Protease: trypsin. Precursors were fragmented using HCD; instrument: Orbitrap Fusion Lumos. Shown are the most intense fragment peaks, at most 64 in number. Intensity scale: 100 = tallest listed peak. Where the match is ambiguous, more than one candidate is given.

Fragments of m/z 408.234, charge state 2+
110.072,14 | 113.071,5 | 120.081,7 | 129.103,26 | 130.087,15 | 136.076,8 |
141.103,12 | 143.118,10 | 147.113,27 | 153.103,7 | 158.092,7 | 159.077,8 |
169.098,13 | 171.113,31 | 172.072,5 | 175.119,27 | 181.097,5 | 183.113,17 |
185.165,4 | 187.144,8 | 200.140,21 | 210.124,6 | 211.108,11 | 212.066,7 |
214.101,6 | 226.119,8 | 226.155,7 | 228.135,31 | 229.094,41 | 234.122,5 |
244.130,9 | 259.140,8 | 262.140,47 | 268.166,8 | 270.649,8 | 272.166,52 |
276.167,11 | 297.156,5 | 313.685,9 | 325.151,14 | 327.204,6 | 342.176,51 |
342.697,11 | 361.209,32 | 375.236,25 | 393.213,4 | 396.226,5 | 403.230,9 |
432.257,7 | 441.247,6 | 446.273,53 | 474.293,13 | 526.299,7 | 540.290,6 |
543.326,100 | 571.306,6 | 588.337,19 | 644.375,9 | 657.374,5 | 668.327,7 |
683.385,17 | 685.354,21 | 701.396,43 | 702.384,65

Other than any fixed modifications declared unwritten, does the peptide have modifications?
No, there is none to report.

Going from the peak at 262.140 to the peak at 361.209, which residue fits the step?
The distance between the peaks is 99.069, which fits the residue mass of valine (V), 99.068.

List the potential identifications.
INNLVDK
Reliability: 99%
Alternatives: none found

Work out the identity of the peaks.
129.103 y1-H2O; 130.087 y1-NH3; 147.113 y1; 200.140 a2; 210.124 b2-H2O; 211.108 b2-NH3; 228.135 b2; 244.130 y2-H2O; 262.140 y2; 325.151 b3-NH3; 327.204 internal NLV; 342.176 b3; 361.209 y3; 441.247 internal NNLV; 474.293 y4; 571.306 y5-NH3; 588.337 y5; 685.354 y6-NH3; 702.384 y6
Apparently also in the isolation window: IGTPAVTR, 2+, precursor 407.74. Ions: 171.113 b2; 175.119 y1; 276.167 y2; 375.236 y3; 446.273 y4; 543.326 y5; 644.375 y6; 701.396 y7